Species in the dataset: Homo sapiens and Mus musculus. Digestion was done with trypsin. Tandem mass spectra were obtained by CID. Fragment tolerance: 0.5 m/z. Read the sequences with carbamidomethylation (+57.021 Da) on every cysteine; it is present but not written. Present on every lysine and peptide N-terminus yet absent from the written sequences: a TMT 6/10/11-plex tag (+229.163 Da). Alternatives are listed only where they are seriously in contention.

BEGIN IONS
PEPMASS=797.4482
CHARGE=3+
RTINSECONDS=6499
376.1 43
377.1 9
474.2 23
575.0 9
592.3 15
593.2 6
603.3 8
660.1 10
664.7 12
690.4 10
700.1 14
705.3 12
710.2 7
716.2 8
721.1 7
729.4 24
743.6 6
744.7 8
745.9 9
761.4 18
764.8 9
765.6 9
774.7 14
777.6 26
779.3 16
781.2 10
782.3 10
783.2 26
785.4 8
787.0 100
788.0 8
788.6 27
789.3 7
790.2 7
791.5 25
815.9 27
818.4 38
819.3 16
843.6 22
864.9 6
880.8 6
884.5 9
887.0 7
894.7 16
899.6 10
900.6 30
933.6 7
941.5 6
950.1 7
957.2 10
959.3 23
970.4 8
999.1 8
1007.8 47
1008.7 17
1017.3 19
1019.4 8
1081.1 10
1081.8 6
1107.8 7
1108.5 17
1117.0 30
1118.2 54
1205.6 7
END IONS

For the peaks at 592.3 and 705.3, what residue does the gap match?
The residue matching the gap of 113.0 is leucine or isoleucine (L/I), residue mass 113.1.

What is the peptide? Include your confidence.
EDEGTPIKEDIITDK
Assignment confidence: very high, 99%
Alternatives: none found

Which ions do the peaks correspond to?
376.1,y1
377.1,y1 M+1
592.3,y3
593.2,y3 M+1
603.3,b3
660.1,b4
664.7,b8++
705.3,y4
710.2,y8++
729.4,b9++
761.4,b5
787.0,b10++
791.5,precursor-H2O+++
815.9,y10++
818.4,y5
819.3,y5 M+1
843.6,b11++
894.7,y12++
933.6,y6
941.5,b13-H2O++
959.3,y13++
999.1,b14-H2O++
1007.8,b14++

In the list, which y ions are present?
y1, y3, y4, y5, y6, y8, y10, y12 and y13.

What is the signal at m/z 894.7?
m/z 894.7 = y12++; the last 12 residues (GTPIKEDIITDK), charge 2+.